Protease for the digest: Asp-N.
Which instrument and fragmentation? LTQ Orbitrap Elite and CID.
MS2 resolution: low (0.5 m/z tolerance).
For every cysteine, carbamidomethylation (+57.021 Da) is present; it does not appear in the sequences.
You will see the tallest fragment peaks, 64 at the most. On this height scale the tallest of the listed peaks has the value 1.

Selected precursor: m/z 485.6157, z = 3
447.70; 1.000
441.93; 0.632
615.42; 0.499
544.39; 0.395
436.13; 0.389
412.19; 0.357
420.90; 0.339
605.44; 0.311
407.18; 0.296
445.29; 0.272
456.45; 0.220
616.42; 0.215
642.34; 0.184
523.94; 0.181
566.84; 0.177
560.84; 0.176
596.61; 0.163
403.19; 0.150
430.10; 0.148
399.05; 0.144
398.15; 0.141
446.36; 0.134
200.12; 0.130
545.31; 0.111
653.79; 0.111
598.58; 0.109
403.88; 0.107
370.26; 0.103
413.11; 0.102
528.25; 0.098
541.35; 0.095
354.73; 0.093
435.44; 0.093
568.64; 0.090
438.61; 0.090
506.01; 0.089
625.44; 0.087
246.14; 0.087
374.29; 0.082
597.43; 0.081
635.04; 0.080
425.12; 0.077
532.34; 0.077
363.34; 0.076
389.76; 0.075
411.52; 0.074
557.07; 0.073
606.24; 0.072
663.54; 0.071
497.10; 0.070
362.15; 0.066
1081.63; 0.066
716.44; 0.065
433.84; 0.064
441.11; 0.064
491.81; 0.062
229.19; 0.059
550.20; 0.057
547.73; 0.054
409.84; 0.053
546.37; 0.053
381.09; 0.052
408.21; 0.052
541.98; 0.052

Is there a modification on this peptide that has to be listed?
No reportable modification.

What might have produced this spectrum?
DGKKVNPTAVAKNL (confidence 99%)

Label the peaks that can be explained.
229.19 y(2)-NH3+; 246.14 y(2)+; 370.26 b(7)++; 374.29 y(3)+; 407.18 y(8)++; 420.90 b(8)++; 445.29 y(4)+; 456.45 b(9)++; 506.01 b(10)++; 528.25 b(5)+; 532.34 b(11)-H2O++; 541.35 b(11)++; 544.39 y(5)+; 545.31 y(5)+ M+1; 596.61 b(12)-H2O++; 605.44 b(12)++; 615.42 y(6)+; 616.42 y(6)+ M+1; 625.44 b(6)-NH3+; 642.34 b(6)+; 716.44 y(7)+; 1081.63 b(11)+

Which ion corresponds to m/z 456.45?
The peak at m/z 456.45 is assigned to b(9)++, which represents the first 9 residues (DGKKVNPTA), charge 2+.

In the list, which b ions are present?
b5, b6, b7, b8, b9, b10, b11 and b12.